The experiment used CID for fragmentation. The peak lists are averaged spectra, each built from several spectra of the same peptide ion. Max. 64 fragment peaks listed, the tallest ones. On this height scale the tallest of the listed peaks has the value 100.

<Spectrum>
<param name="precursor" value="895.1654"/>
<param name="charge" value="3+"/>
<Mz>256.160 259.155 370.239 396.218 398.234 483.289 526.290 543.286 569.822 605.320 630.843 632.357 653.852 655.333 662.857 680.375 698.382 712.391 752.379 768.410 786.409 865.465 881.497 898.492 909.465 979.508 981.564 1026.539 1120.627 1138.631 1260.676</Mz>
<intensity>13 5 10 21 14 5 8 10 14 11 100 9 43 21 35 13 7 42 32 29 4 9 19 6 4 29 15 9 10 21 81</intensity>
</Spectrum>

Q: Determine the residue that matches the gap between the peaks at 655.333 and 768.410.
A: The distance between the peaks is 113.077, which fits the residue mass of leucine or isoleucine (L/I), 113.084.

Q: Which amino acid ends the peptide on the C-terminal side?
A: Arginine (R)

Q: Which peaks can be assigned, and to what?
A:
m/z 605.320: y5
m/z 752.379: y6 +F
m/z 865.465: y7 +I
m/z 979.508: y8 +N
m/z 1260.676: y11 +PAL
m/z 630.843: y11(2+)
m/z 680.375: y12(2+) +V
m/z 256.160: b3 +ALA
m/z 398.234: b5 +AA
m/z 526.290: b7 +GA
m/z 655.333: b8 +E
m/z 768.410: b9 +I
m/z 881.497: b10 +L
m/z 1138.631: b13 +VGT
m/z 1120.627: b13-H2O
m/z 370.239: a5
m/z 396.218: internal PALN

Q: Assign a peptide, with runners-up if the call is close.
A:
1. ALAAAGAEILVGTWVPALNIFETSLR | 99%

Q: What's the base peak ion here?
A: m/z 630.843 is assigned as y11(2+), that is, the last 11 residues (PALNIFETSLR), charge 2+.

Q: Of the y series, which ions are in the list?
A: y5, y6, y7, y8, y11 and y12.

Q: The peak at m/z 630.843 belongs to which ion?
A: m/z 630.843: y11(2+), the last 11 residues (PALNIFETSLR), charge 2+.

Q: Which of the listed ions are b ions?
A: b3, b5, b7, b8, b9, b10 and b13.